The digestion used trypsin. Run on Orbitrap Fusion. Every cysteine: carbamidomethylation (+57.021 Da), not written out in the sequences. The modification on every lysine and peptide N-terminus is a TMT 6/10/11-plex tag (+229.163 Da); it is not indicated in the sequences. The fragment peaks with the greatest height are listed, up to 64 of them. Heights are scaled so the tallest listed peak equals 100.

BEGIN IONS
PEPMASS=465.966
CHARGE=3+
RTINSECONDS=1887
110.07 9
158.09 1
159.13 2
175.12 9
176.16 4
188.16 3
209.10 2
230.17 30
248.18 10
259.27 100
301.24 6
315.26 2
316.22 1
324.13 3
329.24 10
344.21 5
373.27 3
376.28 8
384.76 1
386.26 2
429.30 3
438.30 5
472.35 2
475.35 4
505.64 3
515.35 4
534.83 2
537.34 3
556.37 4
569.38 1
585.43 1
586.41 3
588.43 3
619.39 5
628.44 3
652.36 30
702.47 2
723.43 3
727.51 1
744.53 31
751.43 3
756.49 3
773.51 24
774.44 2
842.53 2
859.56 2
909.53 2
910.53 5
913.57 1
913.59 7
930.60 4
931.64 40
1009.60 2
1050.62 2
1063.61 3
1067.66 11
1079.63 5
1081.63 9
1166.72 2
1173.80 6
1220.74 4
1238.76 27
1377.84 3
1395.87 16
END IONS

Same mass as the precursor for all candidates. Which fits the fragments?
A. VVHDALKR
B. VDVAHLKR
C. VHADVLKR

The answer is C, VHADVLKR.

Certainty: 0.99
Peak assignments:
- y1, 175.12
- y4, 744.53
- y5, 859.56
- y6, 930.60
- y7, 1067.66
- b1, 329.24
- b3, 537.34
- b4, 652.36
- b5, 751.43
- y1-NH3, 158.09
- y2-NH3, 515.35
- y3-NH3, 628.44
- y4-NH3, 727.51
- y5-NH3, 842.53
- y6-NH3, 913.57
- y7-NH3, 1050.62
- a1, 301.24
- a2, 438.30
- int HAD, 324.13
- immonium H, 110.07
- whole tag, 230.17